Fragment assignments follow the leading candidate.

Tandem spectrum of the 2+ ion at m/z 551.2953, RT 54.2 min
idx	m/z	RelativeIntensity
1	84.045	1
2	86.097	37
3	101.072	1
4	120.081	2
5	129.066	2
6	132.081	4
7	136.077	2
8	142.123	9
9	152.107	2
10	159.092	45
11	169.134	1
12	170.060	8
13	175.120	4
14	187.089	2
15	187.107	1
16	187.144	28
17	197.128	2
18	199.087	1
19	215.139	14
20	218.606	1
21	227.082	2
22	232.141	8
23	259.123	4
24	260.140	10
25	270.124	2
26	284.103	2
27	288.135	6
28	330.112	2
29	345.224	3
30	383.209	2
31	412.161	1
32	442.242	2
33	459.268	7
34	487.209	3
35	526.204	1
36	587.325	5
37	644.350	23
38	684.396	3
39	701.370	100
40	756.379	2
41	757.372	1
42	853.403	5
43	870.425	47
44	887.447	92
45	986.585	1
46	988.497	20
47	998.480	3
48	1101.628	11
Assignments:
mz,ion
175.120,y1 +R
232.141,y2 +G
345.224,y3 +I
459.268,y4 +N
587.325,y5 +Q
644.350,y6 +G
701.370,y7 +G
887.447,y8 +W
988.497,y9 +T
215.139,b2 +IT
757.372,b7
442.242,y4-17
870.425,y8-17
197.128,b2-18
383.209,b3-18
187.144,a2
260.140,TW-28 internal
270.124,TW-18 internal
288.135,TW internal
84.045,imm(Q-17)
86.097,imm(L/I)
101.072,imm(Q)
159.092,imm(W)
Likeliest peptide: ITWGGQNIGR
Probability: 0.99
Formula: C48H76N16O14 | Theoretical neutral mass: 1100.5727 Da | Mass error: +3.0 ppm | Intensity explained: 86% | Bond coverage: 9 of 9 | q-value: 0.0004 | Source protein: Filamin-A (FLNA, P21333) | Protein positions: 554-563 | Species: Homo sapiens | Neutral mass: 1100.576 Da

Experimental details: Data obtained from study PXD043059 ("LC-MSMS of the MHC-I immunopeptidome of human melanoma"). Sample source (organism): Homo sapiens. Sample conditions: extract: MHC class I immunoprecipitated peptides. There was no protease digestion in this experiment. Note that the instrument was orbitrap.